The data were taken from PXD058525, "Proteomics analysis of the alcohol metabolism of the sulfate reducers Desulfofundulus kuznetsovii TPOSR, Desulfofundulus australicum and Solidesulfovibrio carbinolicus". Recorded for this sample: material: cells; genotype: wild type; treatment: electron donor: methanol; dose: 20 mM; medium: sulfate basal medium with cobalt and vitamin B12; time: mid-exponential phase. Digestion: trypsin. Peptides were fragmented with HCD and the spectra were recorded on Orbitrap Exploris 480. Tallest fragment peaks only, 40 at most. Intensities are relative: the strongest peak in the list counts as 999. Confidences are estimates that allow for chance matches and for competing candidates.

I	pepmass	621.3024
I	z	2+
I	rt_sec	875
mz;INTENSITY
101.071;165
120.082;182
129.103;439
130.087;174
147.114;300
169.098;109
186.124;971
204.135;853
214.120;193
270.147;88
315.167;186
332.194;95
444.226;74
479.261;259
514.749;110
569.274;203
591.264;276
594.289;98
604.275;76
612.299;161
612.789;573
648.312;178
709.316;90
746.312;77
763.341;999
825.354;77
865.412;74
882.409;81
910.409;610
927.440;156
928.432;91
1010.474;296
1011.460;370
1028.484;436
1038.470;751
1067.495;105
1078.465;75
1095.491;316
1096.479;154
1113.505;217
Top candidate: NVYRDDFQGK
Reliability: secure, 99%
Mods: none | Elemental formula: C54H80N16O18 | Error: +5.3 ppm | Explained intensity: 86% | Protein: Branched chain amino acid ABC transporter substrate-binding protein (C3Y92_10800, A0A4P6HKD2) | Residues whose order the peaks leave open: N1-V2
Peak identities: {"y1 +K": 147.11, "y2 +G": 204.14, "y3 +Q": 332.19, "y4 +F": 479.26, "y5 +D": 594.29, "y6 +D": 709.32, "y7 +R": 865.41, "y8 +Y": 1028.48, "y8^2+": 514.75, "b2 +NV": 214.12, "b5 +YRD": 648.31, "b6 +D": 763.34, "b7 +F": 910.41, "b8 +Q": 1038.47, "b9 +G": 1095.49, "y1-18": 129.10, "y1-17": 130.09, "y3-17": 315.17, "y8-18": 1010.47, "y8-17": 1011.46, "b6-17": 746.31, "b9-17": 1078.47, "a2": 186.12, "a7": 882.41, "a9": 1067.50, "precursor-18^2+": 612.30, "precursor-17^2+": 612.79, "imm(Q)": 101.07, "imm(F)": 120.08}